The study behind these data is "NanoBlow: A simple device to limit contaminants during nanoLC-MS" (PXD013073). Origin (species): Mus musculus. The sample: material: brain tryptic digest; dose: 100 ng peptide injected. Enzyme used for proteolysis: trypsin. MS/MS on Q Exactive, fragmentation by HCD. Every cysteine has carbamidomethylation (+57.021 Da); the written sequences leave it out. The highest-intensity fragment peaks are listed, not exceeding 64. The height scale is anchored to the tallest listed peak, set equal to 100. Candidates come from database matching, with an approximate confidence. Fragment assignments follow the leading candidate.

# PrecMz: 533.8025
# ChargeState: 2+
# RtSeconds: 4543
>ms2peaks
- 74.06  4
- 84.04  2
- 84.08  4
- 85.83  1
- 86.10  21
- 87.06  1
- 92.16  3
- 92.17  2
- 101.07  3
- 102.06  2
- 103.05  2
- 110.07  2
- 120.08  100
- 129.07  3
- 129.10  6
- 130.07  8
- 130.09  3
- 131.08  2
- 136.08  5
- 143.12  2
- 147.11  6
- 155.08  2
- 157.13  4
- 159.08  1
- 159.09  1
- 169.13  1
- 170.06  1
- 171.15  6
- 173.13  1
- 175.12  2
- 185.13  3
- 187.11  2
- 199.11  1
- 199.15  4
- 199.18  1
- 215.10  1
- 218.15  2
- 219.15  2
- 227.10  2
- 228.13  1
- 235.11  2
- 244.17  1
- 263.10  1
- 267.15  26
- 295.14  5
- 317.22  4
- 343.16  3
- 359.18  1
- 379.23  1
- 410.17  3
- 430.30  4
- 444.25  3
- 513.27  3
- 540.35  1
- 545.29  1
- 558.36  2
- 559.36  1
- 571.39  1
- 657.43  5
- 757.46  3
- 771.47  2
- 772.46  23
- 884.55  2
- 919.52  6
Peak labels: 147.11 -> y1 +K, 317.22 -> y3 +GI, 430.30 -> y4 +L, 558.36 -> y5 +Q, 657.43 -> y6 +V, 772.46 -> y7 +D, 919.52 -> y8 +F, 295.14 -> b2 +FF, 410.17 -> b3 +D, 129.10 -> y1-H2O, 130.09 -> y1-NH3, 267.15 -> a2, 187.11 -> int(DV-CO), 215.10 -> int(DV), 228.13 -> int(VQ), 235.11 -> int(FD-CO), 263.10 -> int(FD), 343.16 -> int(DVQ), 84.04 -> imm Q-NH3, 84.08 -> imm K-NH3, 86.10 -> imm L/I, 101.07 -> imm Q, 120.08 -> imm F
Possible sequences:
#1 FFDVQLGIK, probability 99%
Chemical formula: C52H79N11O13
Precursor mass error: +4.3 ppm
Matched intensity: 72%
From protein: Mammalian ependymin-related protein 1 (Epdr1, Q99M71)
Residues: 191-199
Organism: Mus musculus
Precursor neutral mass: 1065.590 Da
Order not shown by the fragments: G7-I8